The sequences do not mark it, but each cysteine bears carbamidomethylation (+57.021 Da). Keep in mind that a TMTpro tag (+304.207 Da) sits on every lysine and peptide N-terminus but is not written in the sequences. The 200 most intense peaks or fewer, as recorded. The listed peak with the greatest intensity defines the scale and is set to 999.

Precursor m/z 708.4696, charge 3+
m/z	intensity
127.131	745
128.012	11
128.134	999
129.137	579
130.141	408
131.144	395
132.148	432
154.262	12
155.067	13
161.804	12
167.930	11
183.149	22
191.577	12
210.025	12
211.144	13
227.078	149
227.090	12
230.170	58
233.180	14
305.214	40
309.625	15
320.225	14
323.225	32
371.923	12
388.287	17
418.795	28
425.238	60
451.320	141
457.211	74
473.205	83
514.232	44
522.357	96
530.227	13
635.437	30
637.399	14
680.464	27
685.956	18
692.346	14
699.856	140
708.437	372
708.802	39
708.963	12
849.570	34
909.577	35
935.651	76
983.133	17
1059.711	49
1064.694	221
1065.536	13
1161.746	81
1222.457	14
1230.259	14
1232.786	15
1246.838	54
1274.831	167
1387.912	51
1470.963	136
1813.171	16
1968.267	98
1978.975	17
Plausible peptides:
1. KVVEPLITLAK: 0.99
Modified residues: only the fixed ones; Precursor error: -1.9 ppm; Cleavages seen: 9 of 10; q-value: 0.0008; Observed mass: 2122.387 Da
Assignments: 127.131 is reporter ion; 128.134 is reporter ion; 129.137 is reporter ion; 130.141 is reporter ion; 131.144 is reporter ion; 132.148 is reporter ion; 183.149 is internal PL-CO; 211.144 is internal PL; 305.214 is intact tag; 418.795 is b2^2; 425.238 is internal VVEP; 451.320 is y1; 522.357 is y2; 635.437 is y3; 849.570 is y5; 935.651 is b3; 1059.711 is y7; 1064.694 is b4; 1161.746 is b5; 1246.838 is a6; 1274.831 is b6; 1387.912 is b7; 1470.963 is b8-H2O

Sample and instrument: The proteins had been digested by trypsin. Acquisition was done on Orbitrap Exploris 480. Where isotope peaks gave a fragment's charge, it was converted to its singly charged m/z.